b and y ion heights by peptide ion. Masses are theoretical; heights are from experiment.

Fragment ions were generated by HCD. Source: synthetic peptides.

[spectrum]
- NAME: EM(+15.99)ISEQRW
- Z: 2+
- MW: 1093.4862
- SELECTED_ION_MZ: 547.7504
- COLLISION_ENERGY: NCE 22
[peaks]
205.097, 43 y(1); 277.085, 21 b(2); 361.198, 14 y(2); 390.169, 9 b(3);
409.711, 12 y(6)^2; 445.705, 5 b(7)^2; 477.201, 2 b(4); 489.257, 30 y(3);
618.299, 29 y(4); 705.331, 100 y(5); 734.303, 1 b(6); 818.416, 54 y(6)

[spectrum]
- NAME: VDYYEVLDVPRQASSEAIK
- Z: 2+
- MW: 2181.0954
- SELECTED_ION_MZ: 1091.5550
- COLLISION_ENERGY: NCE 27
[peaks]
147.113, 28 y(1); 260.197, 26 y(2); 331.234, 21 y(3); 378.166, 29 b(3);
541.229, 7 b(4); 547.309, 7 y(5); 593.333, 17 y(11)^2; 670.272, 52 b(5);
756.923, 16 y(14)^2; 769.340, 46 b(6); 821.444, 12 y(15)^2; 882.424, 15 b(7);
902.976, 15 y(16)^2; 926.442, 13 b(16)^2; 961.960, 14 b(17)^2; 984.507, 100 y(17)^2;
997.451, 52 b(8); 1018.502, 6 b(18)^2; 1042.021, 7 y(18)^2; 1086.590, 85 y(10);
1096.520, 18 b(9); 1185.659, 86 y(11); 1300.686, 42 y(12); 1413.770, 46 y(13);
1512.838, 18 y(14); 1548.769, 7 b(13); 1635.801, 11 b(14); 1641.881, 14 y(15);
1851.876, 13 b(16); 1922.913, 16 b(17)

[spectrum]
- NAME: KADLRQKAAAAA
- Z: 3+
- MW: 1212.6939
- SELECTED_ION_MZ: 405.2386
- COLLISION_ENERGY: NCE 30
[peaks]
161.092, 95 y(2); 200.139, 6 b(2); 232.129, 5 y(3); 303.166, 2 y(4);
315.166, 46 b(3); 420.756, 8 b(7)^2; 428.250, 5 b(4); 450.275, 70 y(9)^2;
456.275, 35 b(8)^2; 491.793, 67 b(9)^2; 507.788, 16 y(10)^2; 527.312, 100 b(10)^2;
543.307, 48 y(11)^2; 562.830, 40 b(11)^2; 712.410, 13 b(6); 840.505, 2 b(7);
982.579, 2 b(9)

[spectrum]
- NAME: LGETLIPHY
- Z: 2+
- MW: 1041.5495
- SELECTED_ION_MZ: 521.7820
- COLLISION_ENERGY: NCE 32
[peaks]
171.113, 18 b(2); 182.081, 2 y(1); 300.155, 6 b(3); 319.140, 22 y(2);
401.203, 7 b(4); 416.193, 100 y(3); 514.287, 3 b(5); 529.277, 10 y(4);
642.361, 5 y(5); 743.409, 7 y(6); 872.451, 3 y(7); 929.473, 12 y(8)

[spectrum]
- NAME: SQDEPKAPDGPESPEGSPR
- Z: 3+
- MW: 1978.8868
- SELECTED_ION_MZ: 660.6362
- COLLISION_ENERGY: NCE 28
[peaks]
175.119, 1 y(1); 216.098, 34 b(2); 272.172, 3 y(2); 321.664, 49 y(6)^2;
331.125, 15 b(3); 359.204, 2 y(3); 365.180, 15 y(7)^2; 416.225, 17 y(4);
460.167, 13 b(4); 478.228, 16 y(9)^2; 506.738, 5 y(10)^2; 513.230, 2 b(10)^2;
545.268, 14 y(5); 561.757, 4 b(11)^2; 612.778, 10 y(12)^2; 626.278, 8 b(12)^2;
642.321, 100 y(6); 648.297, 7 y(13)^2; 669.794, 6 b(13)^2; 685.315, 2 b(6);
712.344, 2 y(14)^2; 729.353, 42 y(7); 756.352, 14 b(7); 760.871, 39 y(15)^2;
825.392, 6 y(16)^2; 858.395, 12 y(8); 882.905, 38 y(17)^2; 955.448, 5 y(9);
968.432, 10 b(9); 1012.469, 9 y(10); 1025.453, 19 b(10); 1127.496, 3 y(11);
1224.549, 17 y(12); 1251.549, 6 b(12); 1295.586, 4 y(13); 1338.581, 7 b(13)

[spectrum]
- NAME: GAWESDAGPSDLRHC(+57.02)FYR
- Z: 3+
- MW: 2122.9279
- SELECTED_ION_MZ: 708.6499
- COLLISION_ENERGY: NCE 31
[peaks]
129.066, 5 b(2); 175.119, 15 y(1); 243.129, 3 y(3)^2; 315.145, 12 b(3);
338.182, 1 y(2); 444.188, 4 b(4); 485.251, 3 y(3); 526.266, 56 y(7)^2;
583.780, 2 y(8)^2; 645.281, 3 y(4); 675.822, 18 y(10)^2; 704.333, 45 y(11)^2;
739.852, 85 y(12)^2; 782.340, 8 y(5); 797.365, 31 y(13)^2; 840.881, 100 y(14)^2;
905.402, 67 y(15)^2; 998.442, 10 y(16)^2; 1051.525, 3 y(7)

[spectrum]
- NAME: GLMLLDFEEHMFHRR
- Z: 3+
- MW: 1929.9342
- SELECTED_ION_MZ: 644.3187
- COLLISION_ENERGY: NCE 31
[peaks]
171.113, 16 b(2); 175.119, 16 y(1); 302.153, 27 b(3); 415.237, 6 b(4);
442.227, 7 y(6)^2; 506.748, 6 y(7)^2; 571.270, 5 y(8)^2; 644.804, 47 y(9)^2;
702.317, 57 y(10)^2; 758.859, 100 y(11)^2; 815.401, 81 y(12)^2; 880.922, 57 y(13)^2

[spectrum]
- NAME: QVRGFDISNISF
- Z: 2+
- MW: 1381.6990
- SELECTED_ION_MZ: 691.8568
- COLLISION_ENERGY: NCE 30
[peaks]
166.086, 25 y(1); 228.134, 9 b(2); 253.118, 56 y(2); 352.180, 10 b(6)^2;
408.722, 8 b(7)^2; 452.238, 9 b(8)^2; 509.259, 21 b(9)^2; 565.801, 19 b(10)^2;
588.325, 4 b(5); 609.317, 11 b(11)^2; 703.352, 38 b(6); 816.436, 26 b(7);
903.468, 26 b(8); 1017.511, 100 b(9); 1130.595, 24 b(10)

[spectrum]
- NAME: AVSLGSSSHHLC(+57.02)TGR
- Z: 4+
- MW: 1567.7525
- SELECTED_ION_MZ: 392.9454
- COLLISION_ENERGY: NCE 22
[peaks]
171.113, 10 b(2); 258.145, 2 b(3); 372.185, 1 y(6)^2; 400.184, 5 y(11)^3;
437.879, 5 y(12)^3; 440.714, 3 y(7)^2; 466.890, 11 y(13)^3; 484.230, 3 y(8)^2;
493.219, 3 y(4); 499.912, 1 y(14)^3; 527.746, 6 y(9)^2; 571.262, 9 y(10)^2;
599.773, 100 y(11)^2; 606.303, 2 y(5); 656.315, 5 y(12)^2; 699.831, 2 y(13)^2;
743.362, 4 y(6)

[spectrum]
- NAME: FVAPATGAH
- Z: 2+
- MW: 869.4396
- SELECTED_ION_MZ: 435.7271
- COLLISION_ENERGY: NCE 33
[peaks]
156.077, 80 y(1); 227.114, 18 y(2); 247.144, 100 b(2); 277.140, 81 y(6)^2;
284.135, 33 y(3); 312.659, 6 y(7)^2; 318.181, 11 b(3); 385.183, 59 y(4);
456.220, 51 y(5); 553.273, 98 y(6); 624.310, 79 y(7); 723.378, 4 y(8)

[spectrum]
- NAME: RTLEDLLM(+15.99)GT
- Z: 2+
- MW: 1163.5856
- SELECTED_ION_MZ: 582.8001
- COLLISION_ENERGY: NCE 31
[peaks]
120.066, 10 y(1); 177.087, 11 y(2); 324.122, 5 y(3); 364.701, 7 b(6)^2;
371.240, 2 b(3); 421.243, 4 b(7)^2; 494.760, 3 b(8)^2; 500.283, 4 b(4);
728.394, 100 b(6); 841.478, 74 b(7); 988.513, 30 b(8); 1045.535, 4 b(9)

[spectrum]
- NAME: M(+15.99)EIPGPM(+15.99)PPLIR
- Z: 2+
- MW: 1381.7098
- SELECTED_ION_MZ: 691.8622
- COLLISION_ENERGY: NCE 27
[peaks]
277.085, 33 b(2); 390.169, 60 b(3); 420.244, 2 y(7)^2; 497.281, 78 y(9)^2;
553.823, 9 y(10)^2; 595.393, 9 y(5); 839.481, 3 y(7); 896.502, 4 y(8);
993.555, 100 y(9); 1106.639, 2 y(10)

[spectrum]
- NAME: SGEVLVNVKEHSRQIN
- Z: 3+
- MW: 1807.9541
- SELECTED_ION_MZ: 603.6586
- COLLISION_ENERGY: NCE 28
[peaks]
133.061, 9 y(1); 145.061, 16 b(2); 274.103, 42 b(3); 373.172, 19 b(4);
486.256, 8 b(5); 506.270, 4 y(8)^2; 555.804, 2 y(9)^2; 585.324, 2 b(6);
612.826, 24 y(10)^2; 617.337, 4 y(5); 662.360, 61 y(11)^2; 718.902, 100 y(12)^2;
754.395, 5 y(6); 768.436, 60 y(13)^2; 832.958, 13 y(14)^2; 838.958, 3 b(15)^2;
861.468, 9 y(15)^2; 883.438, 3 y(7); 1011.533, 3 y(8)

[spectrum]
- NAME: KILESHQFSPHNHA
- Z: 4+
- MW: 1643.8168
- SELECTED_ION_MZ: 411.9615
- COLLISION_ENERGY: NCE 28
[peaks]
288.138, 27 y(5)^2; 341.157, 27 y(3); 358.834, 9 y(9)^3; 387.844, 55 y(10)^3;
405.188, 9 y(7)^2; 418.735, 9 b(7)^2; 468.553, 100 y(12)^3; 469.217, 27 y(8)^2;
478.216, 18 y(4); 492.269, 9 b(8)^2; 537.747, 18 y(9)^2; 575.268, 36 y(5);
581.263, 36 y(10)^2; 645.784, 45 y(11)^2; 662.300, 9 y(6); 702.326, 36 y(12)^2